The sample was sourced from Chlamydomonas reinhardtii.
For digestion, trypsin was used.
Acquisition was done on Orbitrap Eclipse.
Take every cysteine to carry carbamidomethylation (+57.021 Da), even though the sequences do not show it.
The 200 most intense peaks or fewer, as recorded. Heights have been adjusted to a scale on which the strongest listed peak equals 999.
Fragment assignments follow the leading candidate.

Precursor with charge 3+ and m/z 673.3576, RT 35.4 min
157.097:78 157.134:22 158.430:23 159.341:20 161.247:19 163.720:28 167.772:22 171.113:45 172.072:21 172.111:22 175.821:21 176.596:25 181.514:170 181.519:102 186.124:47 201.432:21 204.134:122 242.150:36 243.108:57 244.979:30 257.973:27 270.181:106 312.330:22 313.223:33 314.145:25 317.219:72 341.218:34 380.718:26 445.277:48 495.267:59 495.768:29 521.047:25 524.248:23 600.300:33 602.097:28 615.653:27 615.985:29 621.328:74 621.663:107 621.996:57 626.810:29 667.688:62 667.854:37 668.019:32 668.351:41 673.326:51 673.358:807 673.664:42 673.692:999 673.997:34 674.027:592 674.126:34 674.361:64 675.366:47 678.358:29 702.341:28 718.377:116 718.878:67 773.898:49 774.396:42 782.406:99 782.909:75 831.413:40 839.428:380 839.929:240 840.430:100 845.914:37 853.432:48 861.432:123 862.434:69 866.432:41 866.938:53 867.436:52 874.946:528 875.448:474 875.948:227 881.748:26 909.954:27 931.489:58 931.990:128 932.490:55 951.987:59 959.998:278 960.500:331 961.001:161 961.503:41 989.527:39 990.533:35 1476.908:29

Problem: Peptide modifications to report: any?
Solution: No, none to report.

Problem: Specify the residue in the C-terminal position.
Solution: Residue: lysine (K).

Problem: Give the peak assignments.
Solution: b2+ (157.097); internal GL (171.113); y2-H2O+ (186.124); y2+ (204.134); internal QI (242.150); internal NQ (243.108); b3+ (270.181); a4+ (313.223); internal ANQ (314.145); y3+ (317.219); b4+ (341.218); y4+ (445.277); y9++ (495.267); y9++ 13C (495.768); y17+++ (621.328); y17+++ 13C (621.663); y17+++ 13C2 (621.996); precursor-NH3+++ (667.688); y12++ (667.854); precursor-NH3+++ 13C (668.019); precursor-NH3+++ 13C2 (668.351); precursor+++ (673.358); precursor+++ 13C (673.692); precursor+++ 13C2 (674.027); precursor+++ 13C3 (674.361); y13++ (718.377); y13++ 13C (718.878); y14-NH3++ (773.898); y14-NH3++ 13C (774.396); y14++ (782.406); y14++ 13C (782.909); y15++ (839.428); y15++ 13C (839.929); y15++ 13C2 (840.430); y8+ (861.432); y8+ 13C (862.434); y16-NH3++ (866.432); y16-NH3++ 13C (866.938); y16-NH3++ 13C2 (867.436); y16++ (874.946); y16++ 13C (875.448); y16++ 13C2 (875.948); y17++ (931.489); y17++ 13C (931.990); y17++ 13C2 (932.490); y18++ (959.998); y18++ 13C (960.500); y18++ 13C2 (961.001); y18++ 13C3 (961.503); y9+ (989.527); y9+ 13C (990.533)

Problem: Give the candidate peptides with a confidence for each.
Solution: VGLANQTTMLKGETEQIGK
Probability correct: 99%
Could also be: none